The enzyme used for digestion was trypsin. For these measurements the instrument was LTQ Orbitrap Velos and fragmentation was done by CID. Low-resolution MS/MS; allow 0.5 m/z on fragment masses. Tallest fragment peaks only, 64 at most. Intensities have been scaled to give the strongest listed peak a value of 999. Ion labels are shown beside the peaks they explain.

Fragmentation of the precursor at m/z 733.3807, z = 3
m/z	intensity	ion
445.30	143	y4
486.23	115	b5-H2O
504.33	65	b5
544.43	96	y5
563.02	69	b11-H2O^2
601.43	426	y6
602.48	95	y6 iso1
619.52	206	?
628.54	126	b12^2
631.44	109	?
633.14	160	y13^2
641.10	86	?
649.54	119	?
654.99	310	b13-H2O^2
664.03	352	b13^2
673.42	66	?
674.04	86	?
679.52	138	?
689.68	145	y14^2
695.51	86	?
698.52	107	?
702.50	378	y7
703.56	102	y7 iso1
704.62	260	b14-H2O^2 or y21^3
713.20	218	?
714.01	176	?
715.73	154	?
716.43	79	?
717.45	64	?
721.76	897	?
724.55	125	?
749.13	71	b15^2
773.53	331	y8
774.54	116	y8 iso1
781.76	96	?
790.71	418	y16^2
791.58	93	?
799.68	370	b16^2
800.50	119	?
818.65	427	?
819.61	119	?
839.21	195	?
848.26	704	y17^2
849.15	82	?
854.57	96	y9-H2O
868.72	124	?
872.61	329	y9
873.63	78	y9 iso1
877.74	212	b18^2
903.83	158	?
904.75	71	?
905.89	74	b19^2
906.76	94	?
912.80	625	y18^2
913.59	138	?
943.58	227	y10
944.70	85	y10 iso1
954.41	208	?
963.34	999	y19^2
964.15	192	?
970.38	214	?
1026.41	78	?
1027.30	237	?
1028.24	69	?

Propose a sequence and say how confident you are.
SGETEDTTIAHIAVATGVGQIK, 99%

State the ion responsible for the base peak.
m/z 963.34 is y19^2: the last 19 residues (TEDTTIAHIAVATGVGQIK), charge 2+.